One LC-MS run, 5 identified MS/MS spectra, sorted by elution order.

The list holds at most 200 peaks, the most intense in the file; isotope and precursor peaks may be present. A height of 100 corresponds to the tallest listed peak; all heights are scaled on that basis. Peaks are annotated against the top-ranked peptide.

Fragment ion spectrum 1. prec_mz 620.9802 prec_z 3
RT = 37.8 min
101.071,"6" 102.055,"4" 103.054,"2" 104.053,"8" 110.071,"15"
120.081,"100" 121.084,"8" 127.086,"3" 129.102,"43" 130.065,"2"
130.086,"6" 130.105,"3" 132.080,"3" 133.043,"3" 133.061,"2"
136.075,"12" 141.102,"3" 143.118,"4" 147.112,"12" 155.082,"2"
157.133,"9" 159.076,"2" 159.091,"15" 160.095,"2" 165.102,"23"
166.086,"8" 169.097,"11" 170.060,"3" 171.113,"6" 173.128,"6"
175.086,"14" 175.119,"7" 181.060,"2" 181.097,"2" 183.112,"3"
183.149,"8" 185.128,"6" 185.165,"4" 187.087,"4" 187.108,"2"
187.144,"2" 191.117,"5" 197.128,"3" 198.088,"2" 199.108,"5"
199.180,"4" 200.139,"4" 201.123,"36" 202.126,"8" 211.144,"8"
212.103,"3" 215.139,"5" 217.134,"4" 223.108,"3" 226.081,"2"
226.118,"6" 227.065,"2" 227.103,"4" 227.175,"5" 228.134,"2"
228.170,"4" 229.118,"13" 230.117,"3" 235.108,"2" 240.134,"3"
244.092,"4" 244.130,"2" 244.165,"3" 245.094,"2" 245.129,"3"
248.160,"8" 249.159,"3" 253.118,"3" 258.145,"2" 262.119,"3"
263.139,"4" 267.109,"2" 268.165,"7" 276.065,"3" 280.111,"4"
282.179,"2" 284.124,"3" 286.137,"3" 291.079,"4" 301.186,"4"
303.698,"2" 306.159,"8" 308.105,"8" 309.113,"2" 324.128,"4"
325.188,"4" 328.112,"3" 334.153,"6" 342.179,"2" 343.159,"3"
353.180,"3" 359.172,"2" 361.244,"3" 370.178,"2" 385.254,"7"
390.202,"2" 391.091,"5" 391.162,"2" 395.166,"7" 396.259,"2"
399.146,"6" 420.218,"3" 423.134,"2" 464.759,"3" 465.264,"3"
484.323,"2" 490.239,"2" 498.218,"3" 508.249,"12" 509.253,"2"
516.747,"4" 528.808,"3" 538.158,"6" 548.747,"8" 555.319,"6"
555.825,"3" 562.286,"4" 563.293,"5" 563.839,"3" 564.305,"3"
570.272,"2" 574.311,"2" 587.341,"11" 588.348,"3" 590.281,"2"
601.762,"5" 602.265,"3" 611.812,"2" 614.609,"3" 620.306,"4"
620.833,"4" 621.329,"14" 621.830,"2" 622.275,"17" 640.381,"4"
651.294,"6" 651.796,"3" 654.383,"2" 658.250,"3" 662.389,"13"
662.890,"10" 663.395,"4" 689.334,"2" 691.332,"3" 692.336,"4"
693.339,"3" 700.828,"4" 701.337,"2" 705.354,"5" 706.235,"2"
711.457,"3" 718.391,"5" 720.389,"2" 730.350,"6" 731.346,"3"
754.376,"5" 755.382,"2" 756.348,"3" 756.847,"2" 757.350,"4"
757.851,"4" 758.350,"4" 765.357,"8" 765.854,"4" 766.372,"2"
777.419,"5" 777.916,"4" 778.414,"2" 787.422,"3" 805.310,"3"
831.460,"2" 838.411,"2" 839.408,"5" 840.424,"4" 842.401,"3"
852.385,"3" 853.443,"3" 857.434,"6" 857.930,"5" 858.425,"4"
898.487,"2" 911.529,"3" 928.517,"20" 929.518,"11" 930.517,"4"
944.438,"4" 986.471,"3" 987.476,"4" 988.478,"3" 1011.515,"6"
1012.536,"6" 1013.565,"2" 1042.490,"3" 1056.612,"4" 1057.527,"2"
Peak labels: 147.11 y1, 248.16 y2, 361.24 y3, 587.34 y5, 831.46 y7, 928.52 y8, 464.76 y8++, 1056.61 y9, 528.81 y9++, 662.39 y12++, 777.42 y14++, 857.43 y15++, 308.11 b2, 423.13 b3, 538.16 b4, 805.31 b7, 129.10 y1-H2O, 130.09 y1-NH3, 280.11 a2, 268.17 PAV internal, 284.12 DPA internal, 328.11 DDP internal, 391.09 C(cam)DD internal, 396.26 PAVK internal, 102.06 immonium E, 104.05 immonium M, 120.08 immonium F, 133.04 immonium C(cam), 121.08 immonium F 13C, 130.11 y1-H2O 13C, 465.26 y8++ 13C, 588.35 y5 13C, 662.89 y12++ 13C, 663.40 y12++ 13C2, 777.92 y14++ 13C, 778.41 y14++ 13C2, 857.93 y15++ 13C, 858.43 y15++ 13C2, 929.52 y8 13C, 930.52 y8 13C2
Sequence: FC(cam)DDPAVKPIMPEITK (confident, 99%)
PTMs: carbamidomethylation on C2; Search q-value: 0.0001

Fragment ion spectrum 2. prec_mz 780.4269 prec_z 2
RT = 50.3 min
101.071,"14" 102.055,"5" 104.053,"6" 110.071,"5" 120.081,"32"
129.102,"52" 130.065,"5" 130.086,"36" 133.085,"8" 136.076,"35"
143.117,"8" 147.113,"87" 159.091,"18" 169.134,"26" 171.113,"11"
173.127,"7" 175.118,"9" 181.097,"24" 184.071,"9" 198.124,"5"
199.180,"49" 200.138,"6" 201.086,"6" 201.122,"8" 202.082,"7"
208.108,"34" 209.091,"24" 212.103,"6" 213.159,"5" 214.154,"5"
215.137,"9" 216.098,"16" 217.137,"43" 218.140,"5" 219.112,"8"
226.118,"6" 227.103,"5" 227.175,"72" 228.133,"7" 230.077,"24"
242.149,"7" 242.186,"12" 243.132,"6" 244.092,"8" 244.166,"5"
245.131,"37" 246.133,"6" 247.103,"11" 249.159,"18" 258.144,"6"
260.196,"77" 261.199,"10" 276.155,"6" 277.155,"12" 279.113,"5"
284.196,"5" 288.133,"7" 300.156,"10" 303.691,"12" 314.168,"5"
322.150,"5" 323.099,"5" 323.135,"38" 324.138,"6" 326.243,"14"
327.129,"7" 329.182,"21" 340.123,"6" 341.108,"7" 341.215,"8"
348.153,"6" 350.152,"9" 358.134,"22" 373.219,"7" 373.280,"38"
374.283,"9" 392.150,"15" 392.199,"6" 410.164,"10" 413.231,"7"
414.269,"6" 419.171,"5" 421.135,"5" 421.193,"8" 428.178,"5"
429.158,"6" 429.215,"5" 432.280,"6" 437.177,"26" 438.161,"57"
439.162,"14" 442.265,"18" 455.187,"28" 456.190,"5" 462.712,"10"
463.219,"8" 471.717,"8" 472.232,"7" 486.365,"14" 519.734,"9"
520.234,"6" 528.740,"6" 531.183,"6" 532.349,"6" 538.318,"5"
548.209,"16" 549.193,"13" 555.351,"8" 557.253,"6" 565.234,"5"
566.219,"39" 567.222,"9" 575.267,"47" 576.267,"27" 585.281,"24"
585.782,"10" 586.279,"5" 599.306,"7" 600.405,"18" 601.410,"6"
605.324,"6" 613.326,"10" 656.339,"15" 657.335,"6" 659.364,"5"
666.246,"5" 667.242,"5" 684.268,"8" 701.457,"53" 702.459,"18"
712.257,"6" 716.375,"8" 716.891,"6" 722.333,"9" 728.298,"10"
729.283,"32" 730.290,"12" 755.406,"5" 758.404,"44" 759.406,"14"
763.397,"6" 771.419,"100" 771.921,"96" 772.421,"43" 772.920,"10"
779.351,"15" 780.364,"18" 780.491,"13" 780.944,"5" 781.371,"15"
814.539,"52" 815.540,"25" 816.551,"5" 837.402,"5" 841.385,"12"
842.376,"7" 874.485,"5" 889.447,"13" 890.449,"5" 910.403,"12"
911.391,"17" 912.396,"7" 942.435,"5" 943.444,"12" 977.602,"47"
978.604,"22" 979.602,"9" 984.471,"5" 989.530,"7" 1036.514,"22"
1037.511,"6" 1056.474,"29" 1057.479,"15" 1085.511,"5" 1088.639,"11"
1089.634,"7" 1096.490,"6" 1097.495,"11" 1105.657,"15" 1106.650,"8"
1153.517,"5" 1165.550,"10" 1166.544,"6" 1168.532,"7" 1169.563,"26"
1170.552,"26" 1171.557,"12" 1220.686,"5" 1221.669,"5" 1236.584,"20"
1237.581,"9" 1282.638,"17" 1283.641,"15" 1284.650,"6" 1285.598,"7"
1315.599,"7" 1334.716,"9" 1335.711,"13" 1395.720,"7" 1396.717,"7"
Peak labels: 147.11 y1, 260.20 y2, 373.28 y3, 486.37 y4, 600.41 y5, 701.46 y6, 814.54 y7, 977.60 y8, 1105.66 y9, 1220.69 y10, 226.12 b2, 455.19 b4, 129.10 y1-H2O, 130.09 y1-NH3, 242.19 y2-H2O, 1088.64 y9-NH3, 208.11 b2-H2O, 209.09 b2-NH3, 322.15 b3-H2O, 323.14 b3-NH3, 437.18 b4-H2O, 438.16 b4-NH3, 565.23 b5-H2O, 566.22 b5-NH3, 728.30 b6-H2O, 729.28 b6-NH3, 841.39 b7-H2O, 942.44 b8-H2O, 1056.47 b9-H2O, 1169.56 b10-H2O, 1282.64 b11-H2O, 1395.72 b12-H2O, 101.07 a1, 198.12 a2, 771.42 precursor-H2O++, 199.18 LL-CO internal, 200.14 NL-CO internal, 202.08 ND-CO internal, 212.10 PN internal, 215.14 LT internal, 216.10 TN internal, 227.18 LL internal, 228.13 NL internal, 230.08 ND internal, 244.09 DQ internal, 249.16 YL-CO internal, 277.16 YL internal, 327.13 PND internal, 329.18 LTN internal, 341.22 NLL internal, 358.13 NDQ internal, 442.27 LTNL internal, 136.08 immonium Y, 261.20 y2 13C, 324.14 b3-NH3 13C, 374.28 y3 13C, 439.16 b4-NH3 13C, 456.19 b4 13C, 567.22 b5-NH3 13C, 601.41 y5 13C, 702.46 y6 13C, 730.29 b6-NH3 13C, 771.92 precursor-H2O++ 13C, 772.42 precursor-H2O++ 13C2, 772.92 precursor-H2O++ 13C3, 815.54 y7 13C, 978.60 y8 13C, 979.60 y8 13C2, 1057.48 b9-H2O 13C, 1089.63 y9-NH3 13C, 1283.64 b11-H2O 13C, 1284.65 b11-H2O 13C2, 1396.72 b12-H2O 13C
Sequence: QPNDQYLTNLLLK (confident, 99%)
PTMs: none; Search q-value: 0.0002

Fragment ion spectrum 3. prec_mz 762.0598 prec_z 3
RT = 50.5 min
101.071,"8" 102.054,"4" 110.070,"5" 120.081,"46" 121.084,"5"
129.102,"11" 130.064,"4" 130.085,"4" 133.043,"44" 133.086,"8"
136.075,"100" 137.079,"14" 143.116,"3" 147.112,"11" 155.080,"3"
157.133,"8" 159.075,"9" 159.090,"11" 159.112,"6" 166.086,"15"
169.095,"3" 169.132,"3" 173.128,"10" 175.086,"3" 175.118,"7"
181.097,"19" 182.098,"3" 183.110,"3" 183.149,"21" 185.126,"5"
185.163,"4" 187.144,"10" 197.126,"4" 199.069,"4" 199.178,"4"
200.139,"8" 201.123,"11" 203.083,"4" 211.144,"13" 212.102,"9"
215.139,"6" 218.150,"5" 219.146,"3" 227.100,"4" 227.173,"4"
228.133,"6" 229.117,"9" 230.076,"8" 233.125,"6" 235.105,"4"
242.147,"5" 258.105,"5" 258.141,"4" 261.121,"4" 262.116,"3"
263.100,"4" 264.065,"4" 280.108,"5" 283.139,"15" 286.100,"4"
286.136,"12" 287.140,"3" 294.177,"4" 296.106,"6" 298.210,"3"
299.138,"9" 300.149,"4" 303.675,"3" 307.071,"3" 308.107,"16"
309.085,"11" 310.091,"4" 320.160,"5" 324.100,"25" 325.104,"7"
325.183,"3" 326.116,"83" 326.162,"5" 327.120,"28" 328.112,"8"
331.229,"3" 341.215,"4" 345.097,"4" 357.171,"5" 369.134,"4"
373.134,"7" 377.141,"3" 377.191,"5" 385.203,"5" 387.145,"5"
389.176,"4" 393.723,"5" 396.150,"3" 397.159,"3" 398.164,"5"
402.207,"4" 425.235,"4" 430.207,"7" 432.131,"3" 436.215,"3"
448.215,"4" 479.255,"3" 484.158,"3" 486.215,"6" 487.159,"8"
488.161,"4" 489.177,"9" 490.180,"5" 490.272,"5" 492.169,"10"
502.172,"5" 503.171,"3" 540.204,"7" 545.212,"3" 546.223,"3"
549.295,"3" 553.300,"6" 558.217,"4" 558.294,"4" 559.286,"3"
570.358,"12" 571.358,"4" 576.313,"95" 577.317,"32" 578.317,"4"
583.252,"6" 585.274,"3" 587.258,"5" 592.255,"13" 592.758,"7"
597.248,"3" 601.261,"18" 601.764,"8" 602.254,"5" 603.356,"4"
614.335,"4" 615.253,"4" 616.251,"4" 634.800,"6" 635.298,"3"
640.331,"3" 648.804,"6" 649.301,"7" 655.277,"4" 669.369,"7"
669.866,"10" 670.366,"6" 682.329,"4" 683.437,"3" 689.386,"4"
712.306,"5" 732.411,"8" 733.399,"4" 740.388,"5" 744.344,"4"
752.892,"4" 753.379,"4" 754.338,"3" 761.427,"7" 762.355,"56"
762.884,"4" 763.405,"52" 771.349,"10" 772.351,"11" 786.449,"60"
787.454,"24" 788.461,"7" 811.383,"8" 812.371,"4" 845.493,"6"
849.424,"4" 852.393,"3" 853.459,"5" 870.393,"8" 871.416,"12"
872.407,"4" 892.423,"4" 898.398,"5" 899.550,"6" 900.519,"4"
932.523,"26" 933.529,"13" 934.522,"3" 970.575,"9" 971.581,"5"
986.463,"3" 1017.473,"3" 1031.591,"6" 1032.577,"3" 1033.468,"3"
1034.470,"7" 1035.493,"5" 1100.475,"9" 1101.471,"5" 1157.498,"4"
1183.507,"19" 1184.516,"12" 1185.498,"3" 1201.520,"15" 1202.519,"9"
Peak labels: 147.11 y1, 294.18 y2, 479.26 y4, 576.31 y5, 689.39 y6, 786.45 y7, 393.72 y7++, 899.55 y8, 970.58 y9, 197.13 b2, 425.24 b4, 553.30 b5, 682.33 b6, 811.38 b7, 898.40 b8, 1100.48 b10, 1201.52 b11, 129.10 y1-H2O, 130.09 y1-NH3, 559.29 y5-NH3, 1183.51 b11-H2O, 169.13 a2, 283.14 PGQ internal, 298.21 IAL internal, 430.21 PGQF internal, 486.22 EVQE internal, 101.07 immonium Q, 102.05 immonium E, 120.08 immonium F, 121.08 immonium F 13C, 577.32 y5 13C, 578.32 y5 13C2, 787.45 y7 13C, 788.46 y7 13C2, 971.58 y9 13C, 1101.47 b10 13C, 1184.52 b11-H2O 13C, 1202.52 b11 13C
Sequence: VPEVQEESSDTIALPIPGQFK (confident, 99%)
PTMs: none; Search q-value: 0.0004

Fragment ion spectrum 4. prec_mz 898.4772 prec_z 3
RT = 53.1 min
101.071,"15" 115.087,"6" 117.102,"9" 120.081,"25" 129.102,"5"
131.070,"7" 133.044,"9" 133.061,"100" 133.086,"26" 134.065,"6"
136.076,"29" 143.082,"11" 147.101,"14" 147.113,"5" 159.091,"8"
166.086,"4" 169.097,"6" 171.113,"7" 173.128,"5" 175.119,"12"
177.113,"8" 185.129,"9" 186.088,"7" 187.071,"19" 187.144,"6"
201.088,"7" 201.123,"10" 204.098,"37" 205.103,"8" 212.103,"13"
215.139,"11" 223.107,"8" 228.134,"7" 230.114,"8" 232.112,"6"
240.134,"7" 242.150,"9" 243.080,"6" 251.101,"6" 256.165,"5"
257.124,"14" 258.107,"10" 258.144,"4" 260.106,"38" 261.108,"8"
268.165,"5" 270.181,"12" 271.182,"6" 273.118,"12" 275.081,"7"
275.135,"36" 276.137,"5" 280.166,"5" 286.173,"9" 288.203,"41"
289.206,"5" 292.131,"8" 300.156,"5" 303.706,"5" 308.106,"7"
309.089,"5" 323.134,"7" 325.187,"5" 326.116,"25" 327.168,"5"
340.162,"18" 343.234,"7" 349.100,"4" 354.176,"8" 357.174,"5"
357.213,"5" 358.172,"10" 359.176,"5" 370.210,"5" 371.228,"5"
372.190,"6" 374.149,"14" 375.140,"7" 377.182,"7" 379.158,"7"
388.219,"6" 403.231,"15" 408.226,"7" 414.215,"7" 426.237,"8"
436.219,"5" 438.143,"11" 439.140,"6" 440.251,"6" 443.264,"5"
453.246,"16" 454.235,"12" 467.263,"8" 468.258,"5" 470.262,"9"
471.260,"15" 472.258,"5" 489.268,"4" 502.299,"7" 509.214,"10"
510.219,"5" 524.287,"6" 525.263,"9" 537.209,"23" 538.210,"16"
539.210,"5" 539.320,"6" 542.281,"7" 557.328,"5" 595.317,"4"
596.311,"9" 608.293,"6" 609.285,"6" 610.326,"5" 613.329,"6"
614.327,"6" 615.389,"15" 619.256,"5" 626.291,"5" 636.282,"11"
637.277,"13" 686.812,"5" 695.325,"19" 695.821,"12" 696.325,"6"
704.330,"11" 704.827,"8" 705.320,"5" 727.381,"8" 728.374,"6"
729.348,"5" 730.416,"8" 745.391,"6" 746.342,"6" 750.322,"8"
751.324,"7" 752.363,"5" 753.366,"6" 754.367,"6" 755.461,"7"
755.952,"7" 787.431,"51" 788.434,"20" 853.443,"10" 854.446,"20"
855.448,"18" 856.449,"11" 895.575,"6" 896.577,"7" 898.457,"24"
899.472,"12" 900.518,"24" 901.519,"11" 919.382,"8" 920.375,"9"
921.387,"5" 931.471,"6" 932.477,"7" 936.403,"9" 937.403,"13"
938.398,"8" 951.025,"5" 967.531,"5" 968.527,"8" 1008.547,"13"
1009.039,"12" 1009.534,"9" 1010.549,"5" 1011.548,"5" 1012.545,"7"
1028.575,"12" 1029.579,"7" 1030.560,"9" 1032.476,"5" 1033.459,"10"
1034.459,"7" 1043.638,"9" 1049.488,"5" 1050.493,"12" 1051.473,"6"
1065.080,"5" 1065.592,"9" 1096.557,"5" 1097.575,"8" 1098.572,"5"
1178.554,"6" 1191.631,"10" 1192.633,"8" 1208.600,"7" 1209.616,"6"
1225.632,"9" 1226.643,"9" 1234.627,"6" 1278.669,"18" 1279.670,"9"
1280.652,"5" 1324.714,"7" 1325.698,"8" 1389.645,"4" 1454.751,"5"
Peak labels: 175.12 y1, 288.20 y2, 403.23 y3, 502.30 y4, 615.39 y5, 730.42 y6, 787.43 y7, 900.52 y8, 1028.58 y9, 1191.63 y10, 1278.67 y11, 201.12 b2, 258.14 b3, 371.23 b4, 557.33 b6, 931.47 b10, 1011.55 y9-NH3, 240.13 b3-H2O, 440.25 b5-H2O, 539.32 b6-H2O, 173.13 a2, 343.23 a4, 273.12 SGQ internal, 357.21 GLSV internal, 372.19 VSGQ internal, 101.07 immonium Q, 136.08 immonium Y, 289.21 y2 13C, 788.43 y7 13C, 901.52 y8 13C, 932.48 b10 13C, 1029.58 y9 13C, 1192.63 y10 13C, 1279.67 y11 13C
Sequence: VTGLSVTSGEVSGQISYQIGDLVDLR (probable, 90%)
PTMs: none; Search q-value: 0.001; Organism: Arabidopsis thaliana
Looks chimeric with: VC(cam)NYVNWIQQTIAAN, 2+, precursor 897.43. Ions: 133.06 y1, 204.10 y2, 260.11 b2, 275.14 y3, 374.15 b3, 388.22 y4, 489.27 y5, 636.28 b5, 750.32 b6, 936.40 b7, 1049.49 b8

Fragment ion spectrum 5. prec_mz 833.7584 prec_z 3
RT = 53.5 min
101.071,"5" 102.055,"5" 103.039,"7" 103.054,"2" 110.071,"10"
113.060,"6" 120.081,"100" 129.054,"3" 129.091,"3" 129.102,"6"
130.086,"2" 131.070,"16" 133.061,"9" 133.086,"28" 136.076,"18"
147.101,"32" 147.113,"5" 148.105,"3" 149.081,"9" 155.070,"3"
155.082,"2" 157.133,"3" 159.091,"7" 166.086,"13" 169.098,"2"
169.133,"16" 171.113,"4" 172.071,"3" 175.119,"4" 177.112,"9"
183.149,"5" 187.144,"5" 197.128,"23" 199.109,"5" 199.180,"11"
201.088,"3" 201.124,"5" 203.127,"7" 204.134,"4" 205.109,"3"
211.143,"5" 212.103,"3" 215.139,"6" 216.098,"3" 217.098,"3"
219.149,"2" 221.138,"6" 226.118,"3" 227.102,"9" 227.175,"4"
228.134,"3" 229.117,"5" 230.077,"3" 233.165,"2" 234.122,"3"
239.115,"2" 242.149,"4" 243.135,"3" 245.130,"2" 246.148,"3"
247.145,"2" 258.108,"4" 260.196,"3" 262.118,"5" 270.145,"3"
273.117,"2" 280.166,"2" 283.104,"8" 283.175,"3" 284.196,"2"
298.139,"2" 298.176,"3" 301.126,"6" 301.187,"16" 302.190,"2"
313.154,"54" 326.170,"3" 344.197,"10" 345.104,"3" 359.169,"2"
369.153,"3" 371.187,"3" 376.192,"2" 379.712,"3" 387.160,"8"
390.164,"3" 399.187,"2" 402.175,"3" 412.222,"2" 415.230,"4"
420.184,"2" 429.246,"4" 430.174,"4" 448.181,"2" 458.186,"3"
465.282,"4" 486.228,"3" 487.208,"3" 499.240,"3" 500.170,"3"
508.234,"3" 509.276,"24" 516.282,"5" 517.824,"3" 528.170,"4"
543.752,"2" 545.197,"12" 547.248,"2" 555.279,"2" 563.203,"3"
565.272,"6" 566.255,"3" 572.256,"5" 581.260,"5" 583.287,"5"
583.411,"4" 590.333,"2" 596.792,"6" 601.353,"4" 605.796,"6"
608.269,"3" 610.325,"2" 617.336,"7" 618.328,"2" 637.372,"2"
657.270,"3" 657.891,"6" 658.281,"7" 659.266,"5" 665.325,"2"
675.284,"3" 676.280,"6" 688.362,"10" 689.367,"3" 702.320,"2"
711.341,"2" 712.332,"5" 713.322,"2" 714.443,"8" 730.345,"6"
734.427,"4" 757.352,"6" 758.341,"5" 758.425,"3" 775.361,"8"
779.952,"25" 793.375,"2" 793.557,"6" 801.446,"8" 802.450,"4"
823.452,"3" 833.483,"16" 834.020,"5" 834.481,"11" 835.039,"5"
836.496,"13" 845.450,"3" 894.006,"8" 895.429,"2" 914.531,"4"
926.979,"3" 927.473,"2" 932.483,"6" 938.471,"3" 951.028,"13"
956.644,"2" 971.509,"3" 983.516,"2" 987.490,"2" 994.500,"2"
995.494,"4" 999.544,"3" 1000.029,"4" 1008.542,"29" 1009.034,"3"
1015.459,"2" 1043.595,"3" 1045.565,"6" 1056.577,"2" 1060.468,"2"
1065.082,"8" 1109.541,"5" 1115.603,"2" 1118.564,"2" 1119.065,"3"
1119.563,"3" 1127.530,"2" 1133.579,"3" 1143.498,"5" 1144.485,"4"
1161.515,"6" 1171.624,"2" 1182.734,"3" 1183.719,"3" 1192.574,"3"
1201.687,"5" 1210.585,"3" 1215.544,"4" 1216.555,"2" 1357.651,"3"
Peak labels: 147.11 y1, 204.13 y2, 301.19 y3, 415.23 y4, 516.28 y5, 688.36 y7, 801.45 y8, 914.53 y9, 1171.62 y11, 301.13 b2, 487.21 b3, 675.28 b5, 1015.46 b9, 508.23 b9++, 543.75 b10++, 1215.54 b11, 608.27 b11++, 793.38 b14++, 129.10 y1-H2O, 130.09 y1-NH3, 283.18 y3-H2O, 101.07 immonium Q, 102.06 immonium E, 110.07 immonium H, 136.08 immonium Y, 159.09 immonium W, 302.19 y3 13C, 689.37 y7 13C, 802.45 y8 13C, 1216.56 b11 13C
Sequence: YHWSTPGSVAELQEILATTNPGK (probable, 90%)
PTMs: none; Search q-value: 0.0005

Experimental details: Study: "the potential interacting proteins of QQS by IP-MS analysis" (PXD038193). The sample was taken from Arabidopsis thaliana. The sample: material: anthers; time: flower stage 12-15; genotype: wild type; extract: anti-FLAG immunoprecipitation. Digest: trypsin. Acquisition details: instrument LTQ, fragmentation HCD.